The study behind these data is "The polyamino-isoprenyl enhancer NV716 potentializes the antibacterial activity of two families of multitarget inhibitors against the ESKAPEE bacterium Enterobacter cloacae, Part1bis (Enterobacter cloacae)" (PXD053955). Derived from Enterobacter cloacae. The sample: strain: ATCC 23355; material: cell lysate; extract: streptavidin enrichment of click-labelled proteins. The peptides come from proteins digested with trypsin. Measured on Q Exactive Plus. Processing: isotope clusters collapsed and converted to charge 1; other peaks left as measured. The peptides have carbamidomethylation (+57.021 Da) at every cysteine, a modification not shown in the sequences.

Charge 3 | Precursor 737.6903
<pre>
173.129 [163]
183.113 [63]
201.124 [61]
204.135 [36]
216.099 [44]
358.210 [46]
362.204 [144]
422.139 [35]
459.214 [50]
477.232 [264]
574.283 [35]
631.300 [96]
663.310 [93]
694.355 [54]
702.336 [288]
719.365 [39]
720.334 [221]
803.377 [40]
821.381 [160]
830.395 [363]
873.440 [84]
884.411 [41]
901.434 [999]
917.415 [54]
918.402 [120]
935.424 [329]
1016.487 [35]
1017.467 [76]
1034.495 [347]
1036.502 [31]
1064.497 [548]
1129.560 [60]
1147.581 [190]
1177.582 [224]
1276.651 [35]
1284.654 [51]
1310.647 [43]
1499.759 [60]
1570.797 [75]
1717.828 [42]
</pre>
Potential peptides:
1. RMQASGAQAYLVNTGWN[Deamidated]GTGK: 99%
Mods: deamidation on N17
Elemental formula: C94H147N29O31S
Precursor mass error: -2.2 ppm
Backbone bonds with an ion: 14 of 20
Protein: Phosphoenolpyruvate carboxykinase (ATP) (pckA, A0A411IME6)
Location: 427-447
Organism: Enterobacter cloacae
Order not fixed by the main ion series: R1-S5, G18-T19, G20-K21
Ions assigned: y2 at 204.14 | internal NT at 216.10 | y4 at 362.20 | y5 at 477.23 | b5 at 574.28 | b6 at 631.30 | y6 at 663.31 | b7 at 702.34 | y7 at 720.33 | y8-H2O at 803.38 | y8 at 821.38 | b8 at 830.40 | a9 at 873.44 | b9-NH3 at 884.41 | b9 at 901.43 | y9-H2O at 917.42 | y9-NH3 at 918.40 | y9 at 935.42 | y10-H2O at 1016.49 | y10-NH3 at 1017.47 | y10 at 1034.50 | a10 at 1036.50 | b10 at 1064.50 | y11-H2O at 1129.56 | y11 at 1147.58 | b11 at 1177.58 | b12 at 1276.65 | y12 at 1310.65 | b16-NH3 at 1717.83